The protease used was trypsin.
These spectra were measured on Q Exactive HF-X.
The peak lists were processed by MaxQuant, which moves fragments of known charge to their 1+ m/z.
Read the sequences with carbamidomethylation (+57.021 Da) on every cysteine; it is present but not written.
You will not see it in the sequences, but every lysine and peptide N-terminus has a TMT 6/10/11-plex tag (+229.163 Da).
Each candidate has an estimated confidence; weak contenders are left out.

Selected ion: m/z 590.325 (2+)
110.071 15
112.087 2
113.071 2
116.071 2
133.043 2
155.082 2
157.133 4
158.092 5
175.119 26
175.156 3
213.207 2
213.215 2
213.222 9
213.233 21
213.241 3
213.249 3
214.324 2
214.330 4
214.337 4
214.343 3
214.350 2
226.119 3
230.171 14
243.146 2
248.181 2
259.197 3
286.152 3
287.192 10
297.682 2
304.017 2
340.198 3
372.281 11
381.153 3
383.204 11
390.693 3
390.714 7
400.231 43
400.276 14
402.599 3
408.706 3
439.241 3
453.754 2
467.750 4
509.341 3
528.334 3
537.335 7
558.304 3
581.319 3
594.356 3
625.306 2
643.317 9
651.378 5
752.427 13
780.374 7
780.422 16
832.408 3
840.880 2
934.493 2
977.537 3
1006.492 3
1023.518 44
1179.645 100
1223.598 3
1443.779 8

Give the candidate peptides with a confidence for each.
GLHGGEPGAR
Match confidence: confident

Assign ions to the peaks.
1179.645	p
400.231	y4
175.119	y1
780.422	b6
110.071	immonium H
400.276	b2
230.171	intact tag
752.427	a6
372.281	a2
383.204	y4-NH3
287.192	b1
643.317	y7
390.714	b6^2
537.335	b3
780.374	y8
158.092	y1-NH3
651.378	b5
467.750	b8^2
594.356	b4
581.319	p-H2O^2
259.197	a1
226.119	internal PGA
439.241	b7^2
286.152	y3-NH3
381.153	internal HGGE
509.341	a3
390.693	y8^2
112.087	immonium R-NH3
155.082	internal PG
625.306	y7-H2O
934.493	b8

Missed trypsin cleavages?
No.

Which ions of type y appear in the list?
y1, y4, y7 and y8.

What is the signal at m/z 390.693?
m/z 390.693 is assigned as y8^2, that is, the last 8 residues (HGGEPGAR), charge 2+.

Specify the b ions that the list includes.
b1, b2, b3, b4, b5, b6, b7 and b8.